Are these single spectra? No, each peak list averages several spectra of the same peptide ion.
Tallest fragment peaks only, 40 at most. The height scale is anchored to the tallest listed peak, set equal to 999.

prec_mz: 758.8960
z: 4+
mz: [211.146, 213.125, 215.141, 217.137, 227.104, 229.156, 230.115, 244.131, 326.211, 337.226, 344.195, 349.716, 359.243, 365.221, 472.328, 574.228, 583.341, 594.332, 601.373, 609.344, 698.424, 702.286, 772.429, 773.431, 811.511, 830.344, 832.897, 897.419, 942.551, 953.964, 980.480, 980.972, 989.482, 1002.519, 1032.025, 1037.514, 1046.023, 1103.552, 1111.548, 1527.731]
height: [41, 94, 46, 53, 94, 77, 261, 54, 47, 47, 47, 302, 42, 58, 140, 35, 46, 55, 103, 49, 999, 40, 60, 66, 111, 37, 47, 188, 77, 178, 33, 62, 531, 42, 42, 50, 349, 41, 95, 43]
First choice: DASHYQQGQGTQLLHEIALMLPELLAR
Confidence: 99%
Elemental formula: C133H214N38O41S
Monoisotopic mass: 3031.5549 Da
Bonds covered: 14 of 26
Annotated peaks: 698.424 = y6; 989.482 = b18²⁺; 1046.023 = b19²⁺; 349.716 = y6²⁺; 230.115 = internal-TQ; 897.419 = b16²⁺; 953.964 = b17²⁺; 472.328 = y4; 811.511 = y7; 601.373 = y5; 1111.548 = b20²⁺; 227.104 = internal-PE; 942.551 = y8; 980.972 = b18-NH3²⁺; 1037.514 = b19-NH3²⁺; 832.897 = b15²⁺; 1527.731 = b14; 359.243 = y3; 211.146 = internal-LP; 702.286 = b6; 830.344 = b7; 574.228 = b5; 980.480 = b18-H2O²⁺

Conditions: The sample material stems from Escherichia coli. Fragmentation method: HCD.